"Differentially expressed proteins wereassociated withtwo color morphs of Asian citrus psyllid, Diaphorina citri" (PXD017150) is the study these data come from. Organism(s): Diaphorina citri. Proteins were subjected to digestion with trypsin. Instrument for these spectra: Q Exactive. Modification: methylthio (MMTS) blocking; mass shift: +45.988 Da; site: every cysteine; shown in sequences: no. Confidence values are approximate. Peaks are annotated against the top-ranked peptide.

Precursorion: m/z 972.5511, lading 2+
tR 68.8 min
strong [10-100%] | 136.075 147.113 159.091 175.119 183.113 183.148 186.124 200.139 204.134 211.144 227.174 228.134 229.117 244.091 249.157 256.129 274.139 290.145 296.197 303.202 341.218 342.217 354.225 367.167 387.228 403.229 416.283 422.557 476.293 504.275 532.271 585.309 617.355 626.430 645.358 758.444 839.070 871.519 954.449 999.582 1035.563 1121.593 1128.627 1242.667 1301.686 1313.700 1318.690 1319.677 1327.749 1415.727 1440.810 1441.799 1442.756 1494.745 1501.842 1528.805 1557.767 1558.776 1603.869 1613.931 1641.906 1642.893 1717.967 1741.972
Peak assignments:
  147.113 y1+ +K
  204.134 y2+ +G
  303.202 y3+ +V
  416.283 y4+ +I
  626.430 y6+ +PL
  1327.749 y12+
  1440.810 y13+ +L
  1603.869 y14+ +Y
  228.134 b2+ +NI
  341.218 b3+ +L
  504.275 b4+ +Y
  617.355 b5+ +L
  1035.563 b8+ +FDR
  1318.690 b11+ +PGE
  1415.727 b12+ +P
  1528.805 b13+ +L
  1641.906 b14+ +I
  186.124 y2-H2O+
  200.139 a2+
  183.148 int(PL-CO)
  211.144 int(PL)
  227.174 int(IL)
  136.075 imm(Y)
Proposed peptide: NILYLFDRPGEPLIVGK (99%)
Modifications: none; Monoisotopic mass: 1943.0880 Da; Precursor error: -0.2 ppm; Cleavages seen: 11 of 16; Species: Diaphorina citri; Observed mass: 1943.088 Da